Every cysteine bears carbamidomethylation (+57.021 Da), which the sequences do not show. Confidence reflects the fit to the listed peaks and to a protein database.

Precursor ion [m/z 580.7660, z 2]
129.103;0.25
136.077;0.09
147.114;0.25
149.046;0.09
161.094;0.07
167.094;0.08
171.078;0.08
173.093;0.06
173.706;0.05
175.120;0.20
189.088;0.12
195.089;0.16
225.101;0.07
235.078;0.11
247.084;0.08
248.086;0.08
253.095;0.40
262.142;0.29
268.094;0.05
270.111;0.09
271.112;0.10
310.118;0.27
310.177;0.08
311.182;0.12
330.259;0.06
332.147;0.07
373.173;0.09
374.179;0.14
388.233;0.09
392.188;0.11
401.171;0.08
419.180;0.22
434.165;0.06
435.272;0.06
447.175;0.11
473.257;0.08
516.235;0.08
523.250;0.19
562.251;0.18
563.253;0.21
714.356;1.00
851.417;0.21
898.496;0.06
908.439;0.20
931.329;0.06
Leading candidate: DHGHPNDVNR (high)
PTMs: none
Elemental formula: C46H69N19O17
Calculated mass: 1159.5119 Da
Cleavages seen: 6 of 9
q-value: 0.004
Measured neutral mass: 1159.517 Da
Residues whose order the peaks leave open: P5-D7, V8-N9
Peak identities:
internal HG-CO 167.094
y1 175.120
internal HG 195.089
a2 225.101
b2 253.095
b3 310.118
internal HGH 332.147
y3 388.233
a4 419.180
b4 447.175
y9^2 523.250
y6 714.356
y7 851.417
y8 908.439

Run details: The biological source of the sample is Bombyx mori. The sample: material: whole animal; time: egg, freshly laid (white); stage: egg. Protease for the digest: trypsin. Instrument: Orbitrap Exploris 480, HCD.